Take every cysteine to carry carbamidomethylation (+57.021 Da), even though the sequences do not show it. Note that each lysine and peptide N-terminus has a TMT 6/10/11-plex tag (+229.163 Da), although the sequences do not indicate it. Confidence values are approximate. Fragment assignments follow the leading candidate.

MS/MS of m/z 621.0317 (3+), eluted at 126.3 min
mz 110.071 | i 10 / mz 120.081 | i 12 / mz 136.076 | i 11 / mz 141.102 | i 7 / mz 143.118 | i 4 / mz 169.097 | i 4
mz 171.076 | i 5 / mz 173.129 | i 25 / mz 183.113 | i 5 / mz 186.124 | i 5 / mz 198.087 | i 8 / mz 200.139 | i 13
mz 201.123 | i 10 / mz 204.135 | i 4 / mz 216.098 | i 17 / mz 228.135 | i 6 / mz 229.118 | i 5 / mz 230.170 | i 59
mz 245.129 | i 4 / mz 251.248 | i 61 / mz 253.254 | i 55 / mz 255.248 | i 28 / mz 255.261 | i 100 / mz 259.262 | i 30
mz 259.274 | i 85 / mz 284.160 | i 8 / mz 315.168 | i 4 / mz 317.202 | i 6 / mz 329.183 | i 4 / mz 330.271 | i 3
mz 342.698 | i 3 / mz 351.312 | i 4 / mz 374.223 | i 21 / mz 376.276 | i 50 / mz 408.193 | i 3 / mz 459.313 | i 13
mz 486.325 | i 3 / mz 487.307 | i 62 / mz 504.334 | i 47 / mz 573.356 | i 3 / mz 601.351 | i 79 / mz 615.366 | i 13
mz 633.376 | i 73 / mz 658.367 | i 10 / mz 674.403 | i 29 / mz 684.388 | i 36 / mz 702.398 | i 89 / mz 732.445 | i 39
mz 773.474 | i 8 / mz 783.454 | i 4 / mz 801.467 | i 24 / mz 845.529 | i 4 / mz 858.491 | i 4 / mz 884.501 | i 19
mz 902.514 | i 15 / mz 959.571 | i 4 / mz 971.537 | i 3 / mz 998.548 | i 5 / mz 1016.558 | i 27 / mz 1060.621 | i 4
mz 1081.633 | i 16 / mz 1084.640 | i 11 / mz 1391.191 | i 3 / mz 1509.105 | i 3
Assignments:
173.129  internal TV-CO
183.113  internal TV-H2O
198.087  internal NT-H2O
200.139  internal IN-CO
201.123  internal TV
216.098  internal NT
228.135  internal IN
229.118  internal VE
230.170  tag ion
315.168  internal NTV
317.202  b1
329.183  internal INT
374.223  b2
376.276  y1
459.313  a3
486.325  y2-H2O
487.307  b3
504.334  y2
573.356  a4
601.351  b4
615.366  y3-H2O
633.376  y3
674.403  a5
684.388  b5-H2O
702.398  b5
732.445  y4
773.474  a6
783.454  b6-H2O
801.467  b6
845.529  y5
884.501  b7-H2O
902.514  b7
959.571  y6
998.548  b8-H2O
1016.558  b8
1060.621  y7
ID: SGINTVTNLVEQK - confident
Modifications: only the fixed ones; Chemical formula: C75[13C]8H143N19[15N]2O26; Precursor mass error: +0.6 ppm; Intensity explained: 63%; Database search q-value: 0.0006; Protein match: 60S ribosomal protein L7a (MGAL_10B087486, A0A8B6FKT0); Protein positions: 138-150; Observed mass: 1860.073 Da

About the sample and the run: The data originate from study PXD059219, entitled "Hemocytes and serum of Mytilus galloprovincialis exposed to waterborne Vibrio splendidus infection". The sample under study is from Mytilus galloprovincialis. The sample: run type: fraction series; material: hemocytes; tmt mix: 5 control and 5 Vibrio splendidus infected pools; fraction: high pH fraction 5. Proteolysis: trypsin. Data acquired on LTQ Orbitrap Elite.